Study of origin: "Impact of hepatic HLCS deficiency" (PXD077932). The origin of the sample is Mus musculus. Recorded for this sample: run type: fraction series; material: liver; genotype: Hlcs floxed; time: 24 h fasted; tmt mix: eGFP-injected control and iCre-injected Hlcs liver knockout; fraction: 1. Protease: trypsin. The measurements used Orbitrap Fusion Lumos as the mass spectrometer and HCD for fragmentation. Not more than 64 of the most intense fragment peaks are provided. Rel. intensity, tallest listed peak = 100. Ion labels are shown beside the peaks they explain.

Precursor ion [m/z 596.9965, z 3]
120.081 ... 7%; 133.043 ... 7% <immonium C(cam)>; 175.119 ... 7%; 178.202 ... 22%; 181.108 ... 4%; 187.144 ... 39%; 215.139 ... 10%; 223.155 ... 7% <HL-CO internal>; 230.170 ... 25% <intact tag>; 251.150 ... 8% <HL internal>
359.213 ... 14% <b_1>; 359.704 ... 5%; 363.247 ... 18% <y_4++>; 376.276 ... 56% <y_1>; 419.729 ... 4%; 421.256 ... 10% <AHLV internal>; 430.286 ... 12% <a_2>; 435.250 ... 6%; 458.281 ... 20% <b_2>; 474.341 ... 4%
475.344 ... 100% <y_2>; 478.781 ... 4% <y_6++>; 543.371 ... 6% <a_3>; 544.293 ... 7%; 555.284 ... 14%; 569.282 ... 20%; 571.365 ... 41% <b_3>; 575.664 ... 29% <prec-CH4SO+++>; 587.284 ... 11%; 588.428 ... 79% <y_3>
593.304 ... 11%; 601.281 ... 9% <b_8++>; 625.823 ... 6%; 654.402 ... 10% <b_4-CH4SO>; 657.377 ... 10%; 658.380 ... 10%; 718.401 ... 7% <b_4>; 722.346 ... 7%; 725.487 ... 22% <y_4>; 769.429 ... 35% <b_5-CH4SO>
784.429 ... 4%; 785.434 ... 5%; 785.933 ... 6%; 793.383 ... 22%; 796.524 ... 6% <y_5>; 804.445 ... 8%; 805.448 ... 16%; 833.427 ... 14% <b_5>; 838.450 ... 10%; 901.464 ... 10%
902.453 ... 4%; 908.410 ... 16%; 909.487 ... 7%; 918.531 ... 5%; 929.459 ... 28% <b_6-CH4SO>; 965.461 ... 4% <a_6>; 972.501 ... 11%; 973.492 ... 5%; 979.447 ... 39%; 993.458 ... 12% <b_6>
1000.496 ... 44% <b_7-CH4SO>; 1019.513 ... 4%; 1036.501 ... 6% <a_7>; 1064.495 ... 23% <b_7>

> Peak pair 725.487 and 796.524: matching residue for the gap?
Gap: 71.037 | Match: alanine (A) | Residue mass: 71.037

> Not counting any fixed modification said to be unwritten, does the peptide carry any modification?
Yes, as follows: a TMT 6/10/11-plex tag on the N-terminus, oxidation on M4, carbamidomethylation on C6 and a TMT 6/10/11-plex tag on K11.

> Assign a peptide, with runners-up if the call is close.
(tmt)-EVLM(ox)DC(cam)AHLVK(tmt)
ID confidence: 99%

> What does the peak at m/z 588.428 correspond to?
The ion observed at m/z 588.428 is y_3. It represents the last 3 residues (LVK), charge 1+.

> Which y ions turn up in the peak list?
y1, y2, y3, y4, y5 and y6.

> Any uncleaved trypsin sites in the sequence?
None were missed.